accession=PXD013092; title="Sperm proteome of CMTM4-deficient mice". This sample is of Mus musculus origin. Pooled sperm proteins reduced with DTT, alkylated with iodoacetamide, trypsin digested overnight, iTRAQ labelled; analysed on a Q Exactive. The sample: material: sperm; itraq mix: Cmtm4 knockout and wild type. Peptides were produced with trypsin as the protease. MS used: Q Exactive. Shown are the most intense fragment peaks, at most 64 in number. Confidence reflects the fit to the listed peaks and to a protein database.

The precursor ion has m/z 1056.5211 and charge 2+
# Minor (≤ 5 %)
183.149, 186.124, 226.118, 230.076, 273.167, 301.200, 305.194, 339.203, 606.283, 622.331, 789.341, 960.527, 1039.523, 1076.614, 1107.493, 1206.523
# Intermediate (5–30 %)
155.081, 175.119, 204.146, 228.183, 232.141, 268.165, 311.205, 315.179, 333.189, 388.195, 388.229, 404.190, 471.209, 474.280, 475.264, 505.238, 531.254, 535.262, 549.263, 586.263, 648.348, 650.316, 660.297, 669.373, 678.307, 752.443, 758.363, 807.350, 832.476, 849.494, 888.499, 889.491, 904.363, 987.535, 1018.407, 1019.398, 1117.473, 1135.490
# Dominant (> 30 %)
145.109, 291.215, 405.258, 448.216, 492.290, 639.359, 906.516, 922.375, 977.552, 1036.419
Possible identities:
1. [+144.1021]-STDTEEDNVAGPLFSNK[+144.1021] (confidence 0.99)
Modifications: an iTRAQ 4-plex tag on the N-terminus and an iTRAQ 4-plex tag on K17
Molecular formula: C84[13C]6H142N22[15N]2O34
Precursor mass error: +0.7 ppm
Explained intensity: 84%
Cleavages seen: 16 of 16
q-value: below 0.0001
Organism: Mus musculus
Neutral mass: 2111.028 Da
Peaks accounted for:
y1	291.215
y2	405.258
y3	492.290
y4	639.359
y5	752.443
y6	849.494
y7	906.516
y8	977.552
y9	1076.614
b1	232.141
b2	333.189
b3	448.216
b4	549.263
b5	678.307
b6	807.350
b7	922.375
b8	1036.419
b9	1135.490
b10	1206.523
y2-NH3	388.229
y3-H2O	474.280
y3-NH3	475.264
y4-NH3	622.331
y6-NH3	832.476
y7-H2O	888.499
y7-NH3	889.491
y8-NH3	960.527
b2-H2O	315.179
b4-H2O	531.254
b5-H2O	660.297
b6-H2O	789.341
b7-H2O	904.363
b8-H2O	1018.407
b8-NH3	1019.398
b9-H2O	1117.473
a1	204.146
a2	305.194
a5	650.316
a9	1107.493
internal GP	155.081
internal AGP	226.118
internal DN	230.076
internal GPL	268.165
internal AGPL	339.203
intact tag	145.109